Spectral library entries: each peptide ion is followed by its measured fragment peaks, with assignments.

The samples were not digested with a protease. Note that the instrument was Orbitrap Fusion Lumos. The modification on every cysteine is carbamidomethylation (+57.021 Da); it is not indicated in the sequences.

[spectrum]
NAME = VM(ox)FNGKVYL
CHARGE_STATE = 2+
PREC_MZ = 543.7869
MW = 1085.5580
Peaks
* m/z: 110.071 Int.: 7
* m/z: 120.081 Int.: 32 [imm F]
* m/z: 129.102 Int.: 61
* m/z: 132.102 Int.: 12 [y1+]
* m/z: 136.075 Int.: 43 [imm Y]
* m/z: 143.117 Int.: 3
* m/z: 153.101 Int.: 3
* m/z: 155.117 Int.: 5
* m/z: 166.086 Int.: 67
* m/z: 173.128 Int.: 4
* m/z: 182.081 Int.: 7
* m/z: 183.112 Int.: 6 [b2-CH4SO+]
* m/z: 183.148 Int.: 4
* m/z: 186.123 Int.: 6
* m/z: 187.144 Int.: 17
* m/z: 199.180 Int.: 7
* m/z: 201.106 Int.: 6
* m/z: 201.123 Int.: 3
* m/z: 215.139 Int.: 8
* m/z: 217.133 Int.: 8
* m/z: 226.154 Int.: 4
* m/z: 227.175 Int.: 5
* m/z: 230.084 Int.: 7
* m/z: 231.097 Int.: 4
* m/z: 233.163 Int.: 3
* m/z: 242.149 Int.: 3
* m/z: 245.127 Int.: 4
* m/z: 246.180 Int.: 9
* m/z: 247.110 Int.: 26 [b2+]
* m/z: 263.138 Int.: 100
* m/z: 295.164 Int.: 20 [y2+]
* m/z: 382.707 Int.: 4
* m/z: 399.234 Int.: 6 [NGKV internal]
* m/z: 401.184 Int.: 4
* m/z: 428.705 Int.: 3
* m/z: 429.223 Int.: 6
* m/z: 430.207 Int.: 8
* m/z: 446.237 Int.: 5
* m/z: 464.240 Int.: 5
* m/z: 465.280 Int.: 4
* m/z: 467.242 Int.: 3
* m/z: 469.235 Int.: 10 [b8-H2O++]
* m/z: 506.245 Int.: 3
* m/z: 513.279 Int.: 4
* m/z: 528.292 Int.: 6
* m/z: 529.277 Int.: 7
* m/z: 546.303 Int.: 24
* m/z: 547.294 Int.: 9
* m/z: 562.297 Int.: 4
* m/z: 579.348 Int.: 6 [y5+]
* m/z: 580.327 Int.: 7
* m/z: 621.393 Int.: 4
* m/z: 626.363 Int.: 4
* m/z: 628.339 Int.: 10
* m/z: 655.886 Int.: 3
* m/z: 676.317 Int.: 5 [b6-NH3+]
* m/z: 679.387 Int.: 6
* m/z: 681.371 Int.: 4
* m/z: 693.334 Int.: 16 [b6+]
* m/z: 693.393 Int.: 7 [y6+]
* m/z: 708.287 Int.: 6
* m/z: 708.365 Int.: 6
* m/z: 709.366 Int.: 38
* m/z: 726.301 Int.: 6
* m/z: 728.410 Int.: 6 [b7-CH4SO+]
* m/z: 741.009 Int.: 4
* m/z: 741.428 Int.: 17
* m/z: 743.355 Int.: 7
* m/z: 758.457 Int.: 5
* m/z: 761.366 Int.: 11
* m/z: 774.398 Int.: 4 [b7-H2O+]
* m/z: 787.375 Int.: 5
* m/z: 789.339 Int.: 4
* m/z: 792.401 Int.: 22 [b7+]
* m/z: 792.477 Int.: 3
* m/z: 797.369 Int.: 4
* m/z: 805.384 Int.: 6
* m/z: 807.353 Int.: 13
* m/z: 825.364 Int.: 24
* m/z: 827.416 Int.: 10
* m/z: 828.404 Int.: 4
* m/z: 839.408 Int.: 4
* m/z: 840.472 Int.: 22
* m/z: 841.400 Int.: 51
* m/z: 841.491 Int.: 3
* m/z: 856.397 Int.: 5
* m/z: 863.472 Int.: 5
* m/z: 871.537 Int.: 8
* m/z: 875.500 Int.: 7
* m/z: 893.461 Int.: 11
* m/z: 923.493 Int.: 14 [y8-CH4SO+]
* m/z: 937.464 Int.: 5 [b8-H2O+]
* m/z: 938.464 Int.: 85
* m/z: 955.466 Int.: 8 [b8+]
* m/z: 972.553 Int.: 42
* m/z: 987.494 Int.: 17 [y8+]
* m/z: 1022.564 Int.: 27
* m/z: 1067.531 Int.: 7
* m/z: 1085.649 Int.: 23
* m/z: 1086.548 Int.: 13
Reliability: 99%

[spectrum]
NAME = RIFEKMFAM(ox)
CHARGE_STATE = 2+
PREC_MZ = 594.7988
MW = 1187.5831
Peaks
* m/z: 120.081 Int.: 5 [imm F]
* m/z: 129.102 Int.: 3
* m/z: 136.076 Int.: 4
* m/z: 166.053 Int.: 10 [y1+]
* m/z: 173.092 Int.: 2 [y2-CH4SO+]
* m/z: 182.081 Int.: 2
* m/z: 191.117 Int.: 1
* m/z: 219.112 Int.: 2
* m/z: 237.090 Int.: 9 [y2+]
* m/z: 251.120 Int.: 1
* m/z: 279.116 Int.: 1
* m/z: 293.112 Int.: 1
* m/z: 365.223 Int.: 1
* m/z: 384.157 Int.: 3 [y3+]
* m/z: 417.259 Int.: 1 [b3+]
* m/z: 446.753 Int.: 1
* m/z: 515.198 Int.: 1 [y4+]
* m/z: 546.303 Int.: 5 [b4+]
* m/z: 554.293 Int.: 2
* m/z: 657.370 Int.: 1 [b5-NH3+]
* m/z: 674.397 Int.: 8 [b5+]
* m/z: 745.434 Int.: 4
* m/z: 777.444 Int.: 4 [a6+]
* m/z: 787.426 Int.: 9 [b6-H2O+]
* m/z: 800.474 Int.: 5
* m/z: 805.437 Int.: 13 [b6+]
* m/z: 821.463 Int.: 2
* m/z: 847.478 Int.: 1
* m/z: 876.481 Int.: 2
* m/z: 876.513 Int.: 4
* m/z: 924.510 Int.: 18 [a7+]
* m/z: 947.542 Int.: 7
* m/z: 952.504 Int.: 17 [b7+]
* m/z: 995.547 Int.: 20 [a8+]
* m/z: 1023.540 Int.: 15 [b8+]
* m/z: 1040.562 Int.: 1
* m/z: 1097.564 Int.: 2
* m/z: 1106.575 Int.: 4
* m/z: 1124.587 Int.: 40
* m/z: 1170.570 Int.: 5
* m/z: 1188.586 Int.: 100 [parent+]
* m/z: 1386.791 Int.: 7
* m/z: 1471.879 Int.: 4
* m/z: 1499.877 Int.: 5
Reliability: 99%

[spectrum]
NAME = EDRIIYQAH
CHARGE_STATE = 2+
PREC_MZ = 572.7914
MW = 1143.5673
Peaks
* m/z: 110.071 Int.: 11 [imm H]
* m/z: 129.102 Int.: 2
* m/z: 136.075 Int.: 4 [imm Y]
* m/z: 156.076 Int.: 34 [y1+]
* m/z: 209.103 Int.: 2 [y2-H2O+]
* m/z: 227.113 Int.: 10 [y2+]
* m/z: 292.129 Int.: 1 [YQ internal]
* m/z: 338.144 Int.: 2 [y3-NH3+]
* m/z: 355.172 Int.: 2 [y3+]
* m/z: 401.176 Int.: 2 [b3+]
* m/z: 404.220 Int.: 1
* m/z: 514.259 Int.: 2 [b4+]
* m/z: 518.234 Int.: 4 [y4+]
* m/z: 599.347 Int.: 2 [a5+]
* m/z: 609.334 Int.: 1 [b5-H2O+]
* m/z: 610.322 Int.: 1 [b5-NH3+]
* m/z: 627.344 Int.: 7 [b5+]
* m/z: 631.318 Int.: 2 [y5+]
* m/z: 717.437 Int.: 1
* m/z: 744.403 Int.: 2 [y6+]
* m/z: 762.413 Int.: 3 [a6+]
* m/z: 789.424 Int.: 2
* m/z: 790.408 Int.: 12 [b6+]
* m/z: 795.432 Int.: 2
* m/z: 807.437 Int.: 2
* m/z: 890.471 Int.: 7 [a7+]
* m/z: 900.504 Int.: 5 [y7+]
* m/z: 901.438 Int.: 1 [b7-NH3+]
* m/z: 918.465 Int.: 27 [b7+]
* m/z: 943.497 Int.: 1
* m/z: 944.480 Int.: 2
* m/z: 961.507 Int.: 31 [a8+]
* m/z: 971.490 Int.: 1 [b8-H2O+]
* m/z: 972.481 Int.: 3 [b8-NH3+]
* m/z: 989.502 Int.: 48 [b8+]
* m/z: 1007.512 Int.: 3
* m/z: 1015.528 Int.: 6 [y8+]
* m/z: 1030.525 Int.: 1
* m/z: 1044.572 Int.: 8
* m/z: 1098.566 Int.: 2
* m/z: 1109.532 Int.: 2
* m/z: 1126.545 Int.: 11
* m/z: 1144.567 Int.: 100 [parent+]
Reliability: 99%